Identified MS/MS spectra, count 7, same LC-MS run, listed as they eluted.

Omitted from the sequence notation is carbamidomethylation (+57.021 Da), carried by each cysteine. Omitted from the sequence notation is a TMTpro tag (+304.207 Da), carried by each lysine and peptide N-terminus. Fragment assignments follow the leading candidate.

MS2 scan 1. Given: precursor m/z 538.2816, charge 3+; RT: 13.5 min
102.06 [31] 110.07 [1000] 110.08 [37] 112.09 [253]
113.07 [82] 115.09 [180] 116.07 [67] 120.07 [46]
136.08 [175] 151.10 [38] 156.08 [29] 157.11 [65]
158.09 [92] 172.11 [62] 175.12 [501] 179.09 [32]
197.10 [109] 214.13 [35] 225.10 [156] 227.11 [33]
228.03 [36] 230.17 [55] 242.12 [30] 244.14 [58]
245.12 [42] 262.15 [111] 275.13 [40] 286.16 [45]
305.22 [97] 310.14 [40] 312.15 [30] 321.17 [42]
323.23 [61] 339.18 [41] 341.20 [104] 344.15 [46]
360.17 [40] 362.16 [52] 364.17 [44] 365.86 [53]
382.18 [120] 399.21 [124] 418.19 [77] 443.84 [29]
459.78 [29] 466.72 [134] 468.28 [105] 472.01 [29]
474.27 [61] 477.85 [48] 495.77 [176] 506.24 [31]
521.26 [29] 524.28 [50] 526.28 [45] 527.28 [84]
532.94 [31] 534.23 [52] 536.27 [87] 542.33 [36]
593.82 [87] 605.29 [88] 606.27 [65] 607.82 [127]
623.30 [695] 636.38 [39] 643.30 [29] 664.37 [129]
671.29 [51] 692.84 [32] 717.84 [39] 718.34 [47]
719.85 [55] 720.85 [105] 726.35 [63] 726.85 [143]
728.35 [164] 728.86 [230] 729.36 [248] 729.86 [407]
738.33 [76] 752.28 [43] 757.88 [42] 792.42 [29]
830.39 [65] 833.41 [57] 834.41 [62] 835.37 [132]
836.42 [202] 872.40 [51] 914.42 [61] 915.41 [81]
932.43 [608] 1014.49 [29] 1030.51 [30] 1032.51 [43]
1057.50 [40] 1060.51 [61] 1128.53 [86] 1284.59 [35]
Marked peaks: 110.07 = Imm-H; 623.30 = y5; 932.43 = y8; 175.12 = y1; 112.09 = Imm-R-NH3; 495.77 = b6^2; 136.08 = Imm-Y; 225.10 = int(SH); 466.72 = y8^2; 835.37 = y7; 664.37 = b3-NH3; 607.82 = b8^2; 399.21 = y3; 382.18 = y3-NH3; 262.15 = y2; 197.10 = int(SH-CO); 468.28 = b1; 341.20 = b3^2; 305.22 = cleaved tag; 158.09 = y1-NH3; 605.29 = y5-H2O; 536.27 = y4; 1128.53 = y10-NH3; 915.41 = y8-NH3; 418.19 = y7^2; 738.33 = y6; 157.11 = y1-H2O; 606.27 = y5-NH3; 914.42 = y8-H2O; 244.14 = y2-H2O; 362.16 = int(SHH); 534.23 = int(PPDSH); 671.29 = int(PPDSHH); 344.15 = int(SHH-H2O); 245.12 = y2-NH3; 275.13 = int(HH); 310.14 = int(PPD); 214.13 = int(GR); 312.15 = y5^2
Putative peptide: YGRPPDSHHSR
Probability: 99%
Other candidates: nothing close

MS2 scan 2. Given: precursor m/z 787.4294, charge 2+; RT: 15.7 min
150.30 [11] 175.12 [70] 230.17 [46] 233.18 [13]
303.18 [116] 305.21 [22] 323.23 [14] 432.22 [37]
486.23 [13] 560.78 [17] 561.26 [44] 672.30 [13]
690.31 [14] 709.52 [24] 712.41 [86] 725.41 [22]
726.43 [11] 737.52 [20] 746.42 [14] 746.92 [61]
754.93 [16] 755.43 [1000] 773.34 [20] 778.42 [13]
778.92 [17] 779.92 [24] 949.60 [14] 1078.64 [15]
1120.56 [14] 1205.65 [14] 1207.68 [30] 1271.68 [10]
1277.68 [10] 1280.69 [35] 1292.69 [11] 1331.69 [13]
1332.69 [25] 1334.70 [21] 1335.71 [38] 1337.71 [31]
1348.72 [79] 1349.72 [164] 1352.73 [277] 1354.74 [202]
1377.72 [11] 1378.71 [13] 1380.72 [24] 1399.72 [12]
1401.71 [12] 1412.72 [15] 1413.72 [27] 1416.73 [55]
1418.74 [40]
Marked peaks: 755.43 = p-CH4SO^2; 303.18 = y2; 175.12 = y1; 561.26 = y4; 432.22 = y3; 1207.68 = b5-CH4SO; 709.52 = a1; 305.21 = cleaved tag; 737.52 = b1; 773.34 = y6-CH4SO; 778.92 = p-NH3^2; 1078.64 = b4-CH4SO; 949.60 = b3-CH4SO; 690.31 = y5; 778.42 = p-H2O^2; 672.30 = y5-H2O; 1271.68 = b5
Putative peptide: KM[Oxidation]EEEQR
Probability: 90%
Other candidates: nothing close

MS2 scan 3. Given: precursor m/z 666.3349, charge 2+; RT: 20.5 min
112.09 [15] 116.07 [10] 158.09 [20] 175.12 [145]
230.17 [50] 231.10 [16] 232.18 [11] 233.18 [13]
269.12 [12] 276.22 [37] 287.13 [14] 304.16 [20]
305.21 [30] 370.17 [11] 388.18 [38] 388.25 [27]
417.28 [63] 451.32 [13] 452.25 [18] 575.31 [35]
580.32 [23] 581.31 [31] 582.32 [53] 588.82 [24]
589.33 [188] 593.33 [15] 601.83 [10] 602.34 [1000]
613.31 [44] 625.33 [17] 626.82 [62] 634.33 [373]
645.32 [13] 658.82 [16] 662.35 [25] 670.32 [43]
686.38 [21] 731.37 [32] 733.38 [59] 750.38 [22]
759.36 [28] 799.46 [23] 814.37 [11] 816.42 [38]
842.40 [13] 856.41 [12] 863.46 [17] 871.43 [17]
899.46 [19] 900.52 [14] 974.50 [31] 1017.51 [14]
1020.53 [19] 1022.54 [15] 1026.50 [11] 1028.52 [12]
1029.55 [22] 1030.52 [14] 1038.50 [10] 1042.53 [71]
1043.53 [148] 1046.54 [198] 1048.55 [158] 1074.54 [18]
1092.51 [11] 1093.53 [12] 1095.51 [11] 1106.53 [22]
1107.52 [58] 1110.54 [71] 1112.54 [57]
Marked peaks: 634.33 = p-CH4SO^2; 175.12 = y1; 733.38 = y7; 670.32 = b3; 388.18 = y3-NH3; 816.42 = y8-CH4SO; 575.31 = y5; 305.21 = cleaved tag; 662.35 = y6; 750.38 = b5-CH4SO; 158.09 = y1-NH3; 304.16 = y2; 452.25 = b1; 863.46 = b6-CH4SO; 112.09 = Imm-R-NH3; 287.13 = y2-NH3; 645.32 = y6-NH3; 1028.52 = b7; 814.37 = b5
Putative peptide: M[Oxidation]M[Oxidation]ASGLTER
Probability: 90%
Other candidates: nothing close

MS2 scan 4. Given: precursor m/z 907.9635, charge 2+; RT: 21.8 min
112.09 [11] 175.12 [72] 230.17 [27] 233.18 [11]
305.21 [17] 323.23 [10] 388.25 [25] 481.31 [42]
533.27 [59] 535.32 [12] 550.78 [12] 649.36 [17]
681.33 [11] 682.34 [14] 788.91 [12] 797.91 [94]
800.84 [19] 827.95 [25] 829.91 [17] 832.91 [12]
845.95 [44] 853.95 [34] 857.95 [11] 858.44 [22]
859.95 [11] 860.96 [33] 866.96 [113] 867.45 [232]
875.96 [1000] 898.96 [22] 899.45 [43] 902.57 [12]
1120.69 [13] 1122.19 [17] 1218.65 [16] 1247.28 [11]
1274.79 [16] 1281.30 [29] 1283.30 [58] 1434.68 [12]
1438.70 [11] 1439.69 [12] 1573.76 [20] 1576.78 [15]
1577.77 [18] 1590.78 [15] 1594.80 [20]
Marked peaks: 875.96 = p-CH4SO^2; 867.45 = b6; 175.12 = y1; 533.27 = y5; 899.45 = p-NH3^2; 898.96 = p-H2O^2; 649.36 = b4-CH4SO; 305.21 = cleaved tag; 1218.65 = b10-CH4SO; 682.34 = y14^2; 535.32 = b2-CH4SO; 112.09 = Imm-R-NH3
Putative peptide: M[Oxidation]FGGPGTASRPSSSR
Probability: 90%
Other candidates: nothing close

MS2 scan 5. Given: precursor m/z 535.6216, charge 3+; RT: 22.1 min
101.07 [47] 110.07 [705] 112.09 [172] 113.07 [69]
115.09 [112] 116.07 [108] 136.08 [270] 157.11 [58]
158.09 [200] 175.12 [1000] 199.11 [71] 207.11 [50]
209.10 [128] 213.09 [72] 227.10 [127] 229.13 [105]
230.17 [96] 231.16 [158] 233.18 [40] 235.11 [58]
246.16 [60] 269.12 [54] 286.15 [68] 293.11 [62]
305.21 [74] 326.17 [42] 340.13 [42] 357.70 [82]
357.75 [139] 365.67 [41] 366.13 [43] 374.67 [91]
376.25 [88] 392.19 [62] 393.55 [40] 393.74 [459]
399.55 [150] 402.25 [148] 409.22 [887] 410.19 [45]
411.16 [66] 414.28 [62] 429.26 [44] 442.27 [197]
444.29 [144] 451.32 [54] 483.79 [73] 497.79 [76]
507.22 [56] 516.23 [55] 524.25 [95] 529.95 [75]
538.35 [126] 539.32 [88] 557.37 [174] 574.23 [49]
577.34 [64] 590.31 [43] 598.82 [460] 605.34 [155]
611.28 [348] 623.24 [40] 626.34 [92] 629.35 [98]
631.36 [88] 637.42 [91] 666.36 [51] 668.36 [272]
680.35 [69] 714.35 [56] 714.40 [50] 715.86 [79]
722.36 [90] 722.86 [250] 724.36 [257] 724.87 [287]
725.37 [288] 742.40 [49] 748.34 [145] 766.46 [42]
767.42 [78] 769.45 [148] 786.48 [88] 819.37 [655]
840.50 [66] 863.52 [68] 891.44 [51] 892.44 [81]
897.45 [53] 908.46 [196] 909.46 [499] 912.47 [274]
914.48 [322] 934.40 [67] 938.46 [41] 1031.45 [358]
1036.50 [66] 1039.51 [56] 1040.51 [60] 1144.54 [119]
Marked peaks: 175.12 = y1; 409.22 = y3; 110.07 = Imm-H; 819.37 = y7; 598.82 = b8^2; 393.74 = b4^2; 1031.45 = y9; 611.28 = y5; 136.08 = Imm-Y; 158.09 = y1-NH3; 557.37 = b2-NH3; 112.09 = Imm-R-NH3; 231.16 = b1^2; 769.45 = b4-NH3; 748.34 = y6; 209.10 = int(AH); 1144.54 = y10; 229.13 = y2-NH3; 524.25 = y4; 374.67 = y6^2; 786.48 = b4; 497.79 = b6^2; 529.95 = p-NH3^3; 305.21 = cleaved tag; 213.09 = int(PD); 680.35 = b9^2; 934.40 = y8; 411.16 = int(DAHS); 840.50 = b5-NH3; 392.19 = y3-NH3; 246.16 = y2; 235.11 = int(YA); 157.11 = y1-H2O; 507.22 = y4-NH3; 516.23 = y9^2; 207.11 = int(YA-CO); 410.19 = y7^2; 429.26 = b5^2; 590.31 = b8-NH3^2; 366.13 = int(SDY); 326.17 = int(LPD); 340.13 = int(HSD); 365.67 = y6-H2O^2; 623.24 = int(PDAHSD)
Putative peptide: RLPDAHSDYAR
Probability: 99%
Other candidates: nothing close

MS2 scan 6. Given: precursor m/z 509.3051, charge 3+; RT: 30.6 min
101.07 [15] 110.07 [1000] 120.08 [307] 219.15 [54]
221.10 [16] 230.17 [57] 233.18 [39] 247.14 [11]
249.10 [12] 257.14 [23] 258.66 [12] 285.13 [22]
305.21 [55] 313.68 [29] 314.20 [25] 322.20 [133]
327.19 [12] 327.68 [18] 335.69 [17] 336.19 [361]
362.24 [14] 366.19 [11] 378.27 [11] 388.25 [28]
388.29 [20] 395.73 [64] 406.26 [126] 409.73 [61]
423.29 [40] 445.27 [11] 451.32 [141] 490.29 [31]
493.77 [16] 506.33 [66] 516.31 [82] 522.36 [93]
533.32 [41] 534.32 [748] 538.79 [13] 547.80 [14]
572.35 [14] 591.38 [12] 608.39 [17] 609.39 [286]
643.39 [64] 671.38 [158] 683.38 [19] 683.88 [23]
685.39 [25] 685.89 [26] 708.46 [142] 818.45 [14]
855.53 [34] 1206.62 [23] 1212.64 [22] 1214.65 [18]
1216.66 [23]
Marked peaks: 110.07 = Imm-H; 534.32 = b2; 336.19 = b3^2; 120.08 = Imm-F; 609.39 = y3; 671.38 = b3; 708.46 = y4; 451.32 = y1; 406.26 = b1; 522.36 = y2; 516.31 = b2-H2O; 506.33 = a2; 643.39 = a3; 409.73 = b4^2; 305.21 = cleaved tag; 219.15 = int(FV-CO); 855.53 = y5; 257.14 = int(HF-CO); 285.13 = int(HF); 327.68 = b3-NH3^2; 493.77 = b6-H2O^2; 101.07 = Imm-Q; 818.45 = b4; 327.19 = b3-H2O^2; 591.38 = y3-H2O; 378.27 = a1; 247.14 = int(FV)
Putative peptide: TQHFVSAK
Probability: 99%
Other candidates: nothing close

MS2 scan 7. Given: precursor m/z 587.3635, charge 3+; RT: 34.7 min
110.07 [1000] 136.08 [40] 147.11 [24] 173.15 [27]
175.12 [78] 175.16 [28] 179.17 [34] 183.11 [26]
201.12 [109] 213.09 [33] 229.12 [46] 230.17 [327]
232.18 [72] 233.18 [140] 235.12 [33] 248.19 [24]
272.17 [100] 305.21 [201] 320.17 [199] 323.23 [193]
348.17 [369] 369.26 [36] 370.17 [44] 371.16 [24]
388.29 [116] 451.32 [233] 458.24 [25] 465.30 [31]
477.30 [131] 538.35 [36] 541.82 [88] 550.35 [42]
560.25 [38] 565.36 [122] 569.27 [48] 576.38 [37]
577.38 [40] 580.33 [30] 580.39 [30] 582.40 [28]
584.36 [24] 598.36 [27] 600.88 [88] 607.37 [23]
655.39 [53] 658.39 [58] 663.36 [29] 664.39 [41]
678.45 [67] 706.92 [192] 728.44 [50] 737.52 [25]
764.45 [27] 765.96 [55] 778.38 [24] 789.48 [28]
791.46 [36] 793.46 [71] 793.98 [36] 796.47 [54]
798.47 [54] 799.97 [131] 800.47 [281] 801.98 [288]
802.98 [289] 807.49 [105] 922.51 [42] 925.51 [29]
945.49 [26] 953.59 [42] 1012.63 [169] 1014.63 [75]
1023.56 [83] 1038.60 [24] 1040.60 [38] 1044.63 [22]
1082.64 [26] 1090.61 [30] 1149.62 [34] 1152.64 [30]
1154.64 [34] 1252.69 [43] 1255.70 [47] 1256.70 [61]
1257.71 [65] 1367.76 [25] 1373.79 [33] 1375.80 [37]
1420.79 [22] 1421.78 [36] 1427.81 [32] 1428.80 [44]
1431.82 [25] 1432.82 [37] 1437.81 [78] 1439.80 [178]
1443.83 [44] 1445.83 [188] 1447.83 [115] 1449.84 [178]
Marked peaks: 451.32 = y1; 305.21 = cleaved tag; 477.30 = b3^2; 565.36 = y2; 807.49 = y4; 541.82 = b4^2; 1023.56 = y6; 678.45 = y3; 655.39 = b6^2; 922.51 = y5; 953.59 = b3; 369.26 = b1^2; 789.48 = y4-H2O; 598.36 = b5^2; 1082.64 = b4; 737.52 = b1
Putative peptide: KTDELNK
Probability: 90%
Other candidates: nothing close

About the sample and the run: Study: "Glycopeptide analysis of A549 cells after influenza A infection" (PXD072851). Cells lysed in strong lysis buffer, trypsin digestion, TMT labelling, glycopeptide enrichment with phenylboronic acid beads (glyco proteome), off-line pre-fractionation, nano-LC-MS/MS on Orbitrap (Q Exactive Plus / Exploris 480). The sample: organism: Homo sapiens; influenza A virus; strain: A549; material: cells; fraction: F14. Cleaved with trypsin. The fragmentation method was HCD.